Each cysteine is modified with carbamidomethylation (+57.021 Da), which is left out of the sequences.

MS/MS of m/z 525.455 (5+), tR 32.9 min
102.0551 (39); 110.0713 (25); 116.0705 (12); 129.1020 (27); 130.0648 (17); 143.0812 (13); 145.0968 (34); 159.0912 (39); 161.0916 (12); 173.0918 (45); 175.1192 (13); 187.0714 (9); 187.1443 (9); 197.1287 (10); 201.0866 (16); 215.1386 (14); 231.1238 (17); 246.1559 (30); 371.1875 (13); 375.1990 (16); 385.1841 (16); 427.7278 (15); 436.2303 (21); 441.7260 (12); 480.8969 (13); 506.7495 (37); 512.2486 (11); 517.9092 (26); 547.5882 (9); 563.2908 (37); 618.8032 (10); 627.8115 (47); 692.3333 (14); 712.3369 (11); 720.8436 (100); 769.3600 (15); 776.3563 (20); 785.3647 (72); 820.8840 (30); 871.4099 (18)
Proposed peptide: STKHWELTAEGEEIAREGSHEAR
Conf.: 98%
Other candidates: none
Elemental formula: C110H171N35O40
Monoisotopic mass: 2622.2423 Da
Backbone bonds with an ion: 11 of 22
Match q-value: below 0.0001
From protein: Phenylalanine--tRNA ligase alpha subunit (FARSA, Q9Y285)
Taxon: Homo sapiens
Neutral mass: 2622.239 Da
Peak labels: Imm-E = 102.0551, Imm-H = 110.0713, internal TA-CO = 145.0968, Imm-W = 159.0912, a_2+ = 161.0916, internal TA = 173.0918, y_1+ = 175.1192, internal EG = 187.0714, internal LT-CO = 187.1443, internal LT-H2O = 197.1287, internal AE = 201.0866, internal LT = 215.1386, y_2+ = 246.1559, y_3+ = 375.1990, b_6++ = 385.1841, b_4-H2O+ = 436.2303, b_7++ = 441.7260, y_13+++ = 480.8969, y_9++ = 506.7495, y_15+++ = 547.5882, y_10++ = 563.2908, y_11-H2O++ = 618.8032, y_11++ = 627.8115, y_12++ = 692.3333, y_13-NH3++ = 712.3369, y_13++ = 720.8436, b_6+ = 769.3600, y_14-H2O++ = 776.3563, y_15++ = 820.8840, y_16++ = 871.4099

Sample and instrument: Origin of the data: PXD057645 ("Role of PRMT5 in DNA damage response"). Biological source: Homo sapiens. The study examines PRMT5, a symmetric arginine dimethyltransferase, and its interacting nuclear and mitochondrial proteins in human cells, and evaluates arginine methylation of these partners. Conditions of this sample: treatment: untreated. Proteolysis: trypsin. Spectra were acquired by HCD fragmentation; the instrument was Orbitrap Exploris 240.